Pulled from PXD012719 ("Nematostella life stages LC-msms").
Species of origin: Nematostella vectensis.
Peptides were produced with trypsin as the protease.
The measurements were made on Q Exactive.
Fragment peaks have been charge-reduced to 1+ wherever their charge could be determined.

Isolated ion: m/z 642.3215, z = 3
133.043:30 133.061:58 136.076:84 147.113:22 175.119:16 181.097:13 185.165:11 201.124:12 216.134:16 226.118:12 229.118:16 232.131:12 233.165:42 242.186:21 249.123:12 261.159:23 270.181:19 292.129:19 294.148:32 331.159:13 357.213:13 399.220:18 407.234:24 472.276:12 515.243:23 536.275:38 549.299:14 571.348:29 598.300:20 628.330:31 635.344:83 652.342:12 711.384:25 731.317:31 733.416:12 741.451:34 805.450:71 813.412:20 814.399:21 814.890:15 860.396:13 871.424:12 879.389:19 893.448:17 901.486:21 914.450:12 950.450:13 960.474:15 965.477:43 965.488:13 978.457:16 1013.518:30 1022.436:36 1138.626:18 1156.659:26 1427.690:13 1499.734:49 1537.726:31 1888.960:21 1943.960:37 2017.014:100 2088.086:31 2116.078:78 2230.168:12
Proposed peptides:
- SKDPSIQGFC(+57.02)GIVEIM(+15.99)K 99%
PTMs: carbamidomethylation on C10 and oxidation on M16
Theoretical neutral mass: 1923.9434 Da
Precursor mass error: -0.4 ppm
Matched intensity: 35%
Organism: Nematostella vectensis
Precursor neutral mass: 1923.943 Da
Peaks accounted for: imm. C(cam) at 133.043, y1 at 147.113, b2 at 216.134, b5-18^2+ at 249.123, GIV internal at 270.181, y2 at 294.148, b3 at 331.159, y3 at 407.234, y4-64 at 472.276, b5 at 515.243, y4 at 536.275, y5-64 at 571.348, b6 at 628.330, y5 at 635.344, y7-64 at 741.451, y7 at 805.450, b8 at 813.412, y8-64 at 901.486, b9 at 960.474, y8 at 965.477